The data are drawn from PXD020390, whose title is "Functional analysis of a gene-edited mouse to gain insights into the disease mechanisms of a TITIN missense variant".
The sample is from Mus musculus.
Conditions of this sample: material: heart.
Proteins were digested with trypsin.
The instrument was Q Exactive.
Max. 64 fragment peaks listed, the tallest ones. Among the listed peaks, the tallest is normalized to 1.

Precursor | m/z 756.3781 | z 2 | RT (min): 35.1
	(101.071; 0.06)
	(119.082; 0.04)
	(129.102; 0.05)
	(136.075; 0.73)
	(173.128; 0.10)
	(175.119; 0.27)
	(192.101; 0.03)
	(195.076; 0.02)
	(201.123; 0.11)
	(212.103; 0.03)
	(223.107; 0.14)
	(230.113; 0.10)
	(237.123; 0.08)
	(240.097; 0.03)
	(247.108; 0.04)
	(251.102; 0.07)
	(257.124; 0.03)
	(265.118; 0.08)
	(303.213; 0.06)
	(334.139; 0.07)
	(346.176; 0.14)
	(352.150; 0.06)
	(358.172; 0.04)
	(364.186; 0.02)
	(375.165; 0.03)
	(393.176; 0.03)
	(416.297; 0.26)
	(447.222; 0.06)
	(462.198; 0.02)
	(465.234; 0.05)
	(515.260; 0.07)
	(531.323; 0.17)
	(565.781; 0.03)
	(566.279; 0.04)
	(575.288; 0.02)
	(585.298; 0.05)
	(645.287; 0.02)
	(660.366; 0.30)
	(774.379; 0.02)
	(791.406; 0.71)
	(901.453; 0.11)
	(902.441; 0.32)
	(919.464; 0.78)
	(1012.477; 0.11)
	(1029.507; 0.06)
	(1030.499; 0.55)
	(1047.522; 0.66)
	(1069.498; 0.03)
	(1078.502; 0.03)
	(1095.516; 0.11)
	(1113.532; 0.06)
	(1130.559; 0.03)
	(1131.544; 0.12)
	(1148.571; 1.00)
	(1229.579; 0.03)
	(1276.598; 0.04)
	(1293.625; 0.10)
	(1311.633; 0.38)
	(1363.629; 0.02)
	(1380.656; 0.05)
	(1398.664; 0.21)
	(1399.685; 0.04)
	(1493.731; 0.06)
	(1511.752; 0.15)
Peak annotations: 101.071 immonium Q | 136.075 immonium Y | 173.128 a2 | 175.119 y1 | 201.123 b2 | 212.103 TQ-H2O internal | 223.107 SY-CO internal | 230.113 TQ internal | 237.123 YT-CO internal | 247.108 YT-H2O internal | 251.102 SY internal | 257.124 QQ internal | 265.118 YT internal | 303.213 y2 | 334.139 SYT-H2O internal | 346.176 b3-H2O | 352.150 SYT internal | 358.172 TQQ internal | 364.186 b3 | 375.165 YTQ-H2O internal | 393.176 YTQ internal | 416.297 y3 | 447.222 b4-H2O | 465.234 b4 | 515.260 y8-H2O^2 | 531.323 y4 | 565.781 y9-H2O^2 | 566.279 y9-NH3^2 | 660.366 y5 | 774.379 y6-NH3 | 791.406 y6 | 901.453 y7-H2O | 902.441 y7-NH3 | 919.464 y7 | 1029.507 y8-H2O | 1030.499 y8-NH3 | 1047.522 y8 | 1130.559 y9-H2O | 1131.544 y9-NH3 | 1148.571 y9 | 1293.625 y10-H2O | 1311.633 y10 | 1380.656 y11-H2O | 1398.664 y11 | 1511.752 prec
Interpretation: LSYTQQMEDLKR [99%]
Modified residues: none; Molecular formula: C64H106N18O22S; Explained intensity: 91%; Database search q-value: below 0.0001; Neutral mass: 1510.742 Da